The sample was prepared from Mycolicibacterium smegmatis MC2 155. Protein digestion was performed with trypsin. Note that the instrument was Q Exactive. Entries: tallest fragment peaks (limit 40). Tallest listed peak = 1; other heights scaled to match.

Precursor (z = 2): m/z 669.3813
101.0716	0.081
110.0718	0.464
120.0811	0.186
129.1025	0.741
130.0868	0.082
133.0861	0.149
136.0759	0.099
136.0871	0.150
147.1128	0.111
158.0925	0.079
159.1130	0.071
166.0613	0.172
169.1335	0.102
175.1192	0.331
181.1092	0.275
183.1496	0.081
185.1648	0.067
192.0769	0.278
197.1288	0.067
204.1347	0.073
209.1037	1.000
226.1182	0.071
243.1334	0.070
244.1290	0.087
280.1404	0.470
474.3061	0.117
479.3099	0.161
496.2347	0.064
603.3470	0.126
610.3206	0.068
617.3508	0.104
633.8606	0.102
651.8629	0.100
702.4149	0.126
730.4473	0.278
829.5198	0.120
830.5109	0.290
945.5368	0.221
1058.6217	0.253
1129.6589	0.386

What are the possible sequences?
AHALDKVELVSR (prob. 99%)

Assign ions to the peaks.
209.10 is b(2) | 280.14 is b(3) | 110.07 is imm. H | 1129.66 is y(10) | 175.12 is y(1) | 830.51 is y(7) | 181.11 is a(2) | 1058.62 is y(9) | 945.54 is y(8) | 603.35 is y(5) | 702.41 is y(6) | 474.31 is y(4) | 633.86 is y(11)++ | 244.13 is internal-DK | 158.09 is y(1)-NH3 | 243.13 is internal-EL

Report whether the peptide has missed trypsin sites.
Yes, 1: after K6.

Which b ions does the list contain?
b2 and b3.